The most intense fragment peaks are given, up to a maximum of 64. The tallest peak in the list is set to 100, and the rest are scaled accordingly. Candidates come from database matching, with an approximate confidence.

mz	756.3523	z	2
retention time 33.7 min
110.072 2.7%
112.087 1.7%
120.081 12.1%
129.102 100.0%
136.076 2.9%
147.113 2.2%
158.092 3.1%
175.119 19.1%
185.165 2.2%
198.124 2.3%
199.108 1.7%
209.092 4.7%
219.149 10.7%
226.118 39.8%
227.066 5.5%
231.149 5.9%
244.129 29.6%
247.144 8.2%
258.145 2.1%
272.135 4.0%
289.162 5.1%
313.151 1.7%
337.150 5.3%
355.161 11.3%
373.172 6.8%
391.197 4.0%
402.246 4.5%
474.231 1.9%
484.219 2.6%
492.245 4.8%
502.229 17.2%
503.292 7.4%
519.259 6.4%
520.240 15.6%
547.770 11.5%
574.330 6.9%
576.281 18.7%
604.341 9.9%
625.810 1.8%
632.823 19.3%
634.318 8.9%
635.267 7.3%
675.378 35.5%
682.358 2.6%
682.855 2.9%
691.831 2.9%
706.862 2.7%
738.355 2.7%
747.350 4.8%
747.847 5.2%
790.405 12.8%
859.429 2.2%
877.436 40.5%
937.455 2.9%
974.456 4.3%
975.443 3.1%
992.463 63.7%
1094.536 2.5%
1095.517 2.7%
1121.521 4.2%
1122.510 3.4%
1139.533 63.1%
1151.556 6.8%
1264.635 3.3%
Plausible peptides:
1. [+42.0106]-SDKFDSDATTLNR (firm, 99%)
Modifications: acetylation on the N-terminus
Formula: C62H98N18O26
Theoretical neutral mass: 1510.6900 Da
Precursor mass error: +0.1 ppm
Matched intensity: 60%
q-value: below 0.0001
Assigned peaks: y1 at 175.119, y2 at 289.162, y3 at 402.246, y4 at 503.292, y5 at 604.341, y6 at 675.378, y7 at 790.405, y8 at 877.436, y9 at 992.463, y10 at 1139.533, y11²⁺ at 634.318, y12²⁺ at 691.831, b3 at 373.172, b4 at 520.240, b5 at 635.267, y1-NH3 at 158.092, y2-NH3 at 272.135, y8-H2O at 859.429, y9-H2O at 974.456, y9-NH3 at 975.443, y10-H2O at 1121.521, y10-NH3 at 1122.510, y11-NH3²⁺ at 625.810, b2-H2O at 227.066, b3-H2O at 355.161, b4-H2O at 502.229, a4 at 492.245, precursor-H2O²⁺ at 747.350, int DK at 244.129, int DKF at 391.197, imm. R-NH3 at 112.087, imm. F at 120.081, precursor-H2O²⁺ iso1 at 747.847

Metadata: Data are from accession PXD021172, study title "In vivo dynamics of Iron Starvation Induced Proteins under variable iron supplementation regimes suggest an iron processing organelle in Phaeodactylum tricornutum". The biological material was derived from Phaeodactylum tricornutum. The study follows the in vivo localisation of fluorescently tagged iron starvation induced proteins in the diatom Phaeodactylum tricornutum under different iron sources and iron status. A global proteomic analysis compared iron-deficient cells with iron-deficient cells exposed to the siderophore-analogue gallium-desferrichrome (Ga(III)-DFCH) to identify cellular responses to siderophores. Experimental condition: material: cells. Proteolysis: trypsin. The measurements were made on Q Exactive Plus.